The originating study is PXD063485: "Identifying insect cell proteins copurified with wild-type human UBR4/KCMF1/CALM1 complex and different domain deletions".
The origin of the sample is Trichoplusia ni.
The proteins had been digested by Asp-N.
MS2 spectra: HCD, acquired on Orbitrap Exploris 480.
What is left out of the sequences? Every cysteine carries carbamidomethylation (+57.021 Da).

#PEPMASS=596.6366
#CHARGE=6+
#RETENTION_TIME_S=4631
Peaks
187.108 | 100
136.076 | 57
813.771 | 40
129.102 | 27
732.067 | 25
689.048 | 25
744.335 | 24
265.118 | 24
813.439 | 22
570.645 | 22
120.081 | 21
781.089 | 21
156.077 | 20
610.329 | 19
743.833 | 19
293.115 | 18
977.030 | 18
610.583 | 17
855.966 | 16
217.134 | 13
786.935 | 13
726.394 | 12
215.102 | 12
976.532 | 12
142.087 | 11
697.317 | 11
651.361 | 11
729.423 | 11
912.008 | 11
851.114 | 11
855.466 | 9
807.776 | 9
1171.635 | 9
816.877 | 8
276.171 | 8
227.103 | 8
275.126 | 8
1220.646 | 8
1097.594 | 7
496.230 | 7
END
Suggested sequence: DVYEFKEPEPFELELHDEKKKRTHRIFD (90%)
Cleavages seen: 10 of 27
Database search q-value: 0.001
Precursor neutral mass: 3573.776 Da
Residues the ladder does not order: D1-V2, Y3-E9, E18-D28
Ions assigned: 187.108 is a2 | 136.076 is Y immonium | 813.771 is y19^3+i | 732.067 is y17^3 | 689.048 is y16^3 | 265.118 is int. YE-CO | 813.439 is y19^3 | 570.645 is y13^3 | 120.081 is F immonium | 781.089 is y18^3 | 293.115 is int. YE | 977.030 is y15^2+i | 855.966 is y13^2+i | 786.935 is y12^2 | 215.102 is b2 | 976.532 is y15^2 | 651.361 is y15^3 | 729.423 is y11^2 | 912.008 is y14^2 | 855.466 is y13^2 | 276.171 is int. FK | 227.103 is int. EP | 1097.594 is y17^2 | 496.230 is b8-NH3^2